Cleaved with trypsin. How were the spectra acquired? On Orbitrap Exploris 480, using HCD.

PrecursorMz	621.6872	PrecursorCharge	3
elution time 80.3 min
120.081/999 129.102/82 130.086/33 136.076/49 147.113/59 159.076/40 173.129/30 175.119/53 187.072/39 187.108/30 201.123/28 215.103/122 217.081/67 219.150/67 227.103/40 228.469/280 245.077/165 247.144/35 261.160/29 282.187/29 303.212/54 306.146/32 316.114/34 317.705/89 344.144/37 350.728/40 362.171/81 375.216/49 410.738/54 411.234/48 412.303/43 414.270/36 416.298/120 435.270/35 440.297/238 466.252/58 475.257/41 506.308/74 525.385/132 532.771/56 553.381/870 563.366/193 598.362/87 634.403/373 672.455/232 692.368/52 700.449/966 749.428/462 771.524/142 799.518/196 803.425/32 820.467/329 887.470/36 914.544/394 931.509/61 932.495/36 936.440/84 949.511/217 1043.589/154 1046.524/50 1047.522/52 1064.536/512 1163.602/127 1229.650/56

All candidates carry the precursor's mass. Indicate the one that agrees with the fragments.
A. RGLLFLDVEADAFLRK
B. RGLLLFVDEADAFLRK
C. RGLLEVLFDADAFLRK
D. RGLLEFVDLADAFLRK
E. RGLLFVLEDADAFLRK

Answer: B

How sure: almost certain
Ion assignments: immonium F = 120.081 | b6 = 700.449 | b5 = 553.381 | y9 = 1064.536 | y6 = 749.428 | b8 = 914.544 | y5 = 634.403 | y7 = 820.467 | b4 = 440.297 | a6 = 672.455 | y8 = 949.511 | b7 = 799.518 | y4 = 563.366 | int. DE = 245.077 | b9 = 1043.589 | a7 = 771.524 | a5 = 525.385 | y10 = 1163.602 | int. VD = 215.103 | y3 = 416.298 | y5^2 = 317.705 | y1-18 = 129.102 | int. FVD = 362.171 | int. DE-28 = 217.081 | int. FV-28 = 219.150 | y1 = 147.113 | y8-18^2 = 466.252 | b11 = 1229.650 | y9^2 = 532.771 | y7^2 = 410.738 | y2 = 303.212 | y9-18 M+1 = 1047.522 | y9-18 = 1046.524 | y6^2 = 375.216 | a4 = 412.303 | y8^2 = 475.257 | b6^2 = 350.728 | int. AD-28 = 159.076 | int. AD = 187.072 | int. VDE = 344.144 | int. FV = 247.144 | int. DEA = 316.114 | y1-17 = 130.086 | int. VD-28 = 187.108 | y4^2 = 282.187 | int. LF = 261.160